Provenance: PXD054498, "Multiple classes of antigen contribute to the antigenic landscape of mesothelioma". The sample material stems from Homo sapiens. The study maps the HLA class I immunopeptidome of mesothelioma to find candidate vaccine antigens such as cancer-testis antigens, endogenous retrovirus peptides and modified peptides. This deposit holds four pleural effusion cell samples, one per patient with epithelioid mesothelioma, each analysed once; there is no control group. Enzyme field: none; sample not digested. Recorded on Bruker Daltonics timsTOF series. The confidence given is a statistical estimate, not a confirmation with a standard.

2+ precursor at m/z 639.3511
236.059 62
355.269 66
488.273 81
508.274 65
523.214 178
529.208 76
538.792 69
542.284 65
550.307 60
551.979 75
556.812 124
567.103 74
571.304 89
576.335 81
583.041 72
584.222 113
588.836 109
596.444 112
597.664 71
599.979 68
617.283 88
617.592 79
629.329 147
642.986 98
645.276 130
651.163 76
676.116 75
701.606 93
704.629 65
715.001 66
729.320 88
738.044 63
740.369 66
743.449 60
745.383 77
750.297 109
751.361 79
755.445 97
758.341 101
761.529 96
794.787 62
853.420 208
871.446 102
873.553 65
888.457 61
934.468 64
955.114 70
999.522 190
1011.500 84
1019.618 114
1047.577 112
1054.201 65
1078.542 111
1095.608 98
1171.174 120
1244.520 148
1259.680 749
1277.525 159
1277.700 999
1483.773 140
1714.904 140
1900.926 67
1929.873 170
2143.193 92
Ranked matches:
* EEEEKLLKLF [99%]
Molecular formula: C59H96N12O19
Intensity explained: 30%
Bond coverage: 7 of 9
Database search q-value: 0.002
From protein: GRB10-interacting GYF protein 2 (GIGYF2, Q6Y7W6)
Protein's organism: Homo sapiens
Assignments:
236.059 62 none
355.269 66 none
488.273 81 none
508.274 65 none
523.214 178 none
529.208 76 none
538.792 69 none
542.284 65 none
550.307 60 none
551.979 75 none
556.812 124 b9++
567.103 74 none
571.304 89 none
576.335 81 none
583.041 72 none
584.222 113 none
588.836 109 none
596.444 112 none
597.664 71 none
599.979 68 none
617.283 88 a5
617.592 79 none
629.329 147 none
642.986 98 none
645.276 130 b5
651.163 76 none
676.116 75 none
701.606 93 none
704.629 65 none
715.001 66 none
729.320 88 none
738.044 63 none
740.369 66 none
743.449 60 none
745.383 77 none
750.297 109 none
751.361 79 none
755.445 97 none
758.341 101 b6
761.529 96 y6
794.787 62 none
853.420 208 b7-H2O
871.446 102 b7
873.553 65 y7-NH3
888.457 61 none
934.468 64 none
955.114 70 none
999.522 190 b8
1011.500 84 none
1019.618 114 y8
1047.577 112 none
1054.201 65 none
1078.542 111 none
1095.608 98 b9-NH3
1171.174 120 none
1244.520 148 none
1259.680 749 none
1277.525 159 none
1277.700 999 precursor
1483.773 140 none
1714.904 140 none
1900.926 67 none
1929.873 170 none
2143.193 92 none